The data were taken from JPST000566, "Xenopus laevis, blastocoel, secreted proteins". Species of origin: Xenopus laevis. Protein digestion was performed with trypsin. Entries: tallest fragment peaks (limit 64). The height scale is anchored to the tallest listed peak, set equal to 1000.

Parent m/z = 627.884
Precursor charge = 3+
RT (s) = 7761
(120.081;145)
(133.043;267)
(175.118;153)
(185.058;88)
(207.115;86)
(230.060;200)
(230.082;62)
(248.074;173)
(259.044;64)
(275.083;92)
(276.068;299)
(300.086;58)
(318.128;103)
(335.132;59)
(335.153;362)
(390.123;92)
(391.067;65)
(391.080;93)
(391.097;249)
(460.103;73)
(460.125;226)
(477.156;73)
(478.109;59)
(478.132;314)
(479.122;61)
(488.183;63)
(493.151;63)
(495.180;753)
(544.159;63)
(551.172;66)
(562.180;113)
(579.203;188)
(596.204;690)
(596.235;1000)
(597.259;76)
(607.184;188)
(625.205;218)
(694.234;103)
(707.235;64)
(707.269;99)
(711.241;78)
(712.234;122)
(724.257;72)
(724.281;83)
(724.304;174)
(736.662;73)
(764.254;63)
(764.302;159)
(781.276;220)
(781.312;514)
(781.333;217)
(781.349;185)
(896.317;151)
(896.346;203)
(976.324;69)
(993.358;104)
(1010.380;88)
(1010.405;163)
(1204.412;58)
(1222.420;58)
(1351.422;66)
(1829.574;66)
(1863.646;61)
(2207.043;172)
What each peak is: 596.235 [y(4)], 495.180 [y(3)], 781.312 [y(6)], 335.153 [y(2)], 478.132 [b(4)], 276.068 [b(2)], 133.043 [a(1)], 391.097 [b(3)], 625.205 [b(5)], 896.346 [y(7)], 607.184 [b(5)-H2O], 579.203 [y(4)-NH3], 248.074 [a(2)], 764.302 [y(6)-NH3], 175.118 [y(1)], 120.081 [imm. F], 712.234 [b(6)], 993.358 [y(8)-NH3], 318.128 [y(2)-NH3], 694.234 [b(6)-H2O], 707.269 [y(5)-NH3], 275.083 [int. C(+57.02)N], 1010.380 [y(8)], 724.281 [y(5)], 460.103 [b(4)-H2O], 230.082 [int. ND]
Candidate: C(+57.02)DDSFSC(+57.02)NDGQTC(+57.02)C(+57.02)R
Conf.: 99%
Runners-up: nothing close
PTMs: carbamidomethylation on C1, carbamidomethylation on C7, carbamidomethylation on C13 and carbamidomethylation on C14
Share of listed intensity explained: 58%
Observed mass: 1880.630 Da
Order taken from the database: C1-D2